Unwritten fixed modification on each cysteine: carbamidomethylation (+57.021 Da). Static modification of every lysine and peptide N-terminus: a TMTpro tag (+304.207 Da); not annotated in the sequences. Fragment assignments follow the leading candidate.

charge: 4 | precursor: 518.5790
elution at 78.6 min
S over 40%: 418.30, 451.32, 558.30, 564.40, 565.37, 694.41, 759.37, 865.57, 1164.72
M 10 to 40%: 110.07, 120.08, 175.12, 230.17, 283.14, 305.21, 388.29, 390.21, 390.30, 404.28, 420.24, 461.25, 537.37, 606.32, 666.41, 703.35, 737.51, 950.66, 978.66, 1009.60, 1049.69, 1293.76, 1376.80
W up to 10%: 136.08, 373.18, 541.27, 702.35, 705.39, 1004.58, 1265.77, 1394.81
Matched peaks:
| m/z | ion |
|---|---|
| 451.32 | y1 +K |
| 564.40 | y2 +L |
| 737.51 | b1 +K |
| 865.57 | b2 +Q |
| 978.66 | b3 +L |
| 1049.69 | b4 +A |
| 1164.72 | b5 +D |
| 1293.76 | b6 +E |
| 1394.81 | b7 +T |
| 1004.58 | y6-H2O |
| 1376.80 | b7-H2O |
| 950.66 | a3 |
| 1265.77 | a6 |
| 305.21 | cleaved tag |
Best match: KQLADETLLK [99%]
Modified residues: only the fixed ones
Elemental formula: C75[13C]21H166N16[15N]6O26
Monoisotopic mass: 2070.2870 Da
Explained intensity: 38%
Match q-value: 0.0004
Protein's organism: Mus musculus
Neutral mass: 2070.287 Da

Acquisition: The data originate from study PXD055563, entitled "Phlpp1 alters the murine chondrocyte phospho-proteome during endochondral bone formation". Sample: Mus musculus. The sample: material: chondrocytes; extract: total protein (unenriched); fraction: 11. Digestion: trypsin. MS instrument: Orbitrap Fusion Lumos.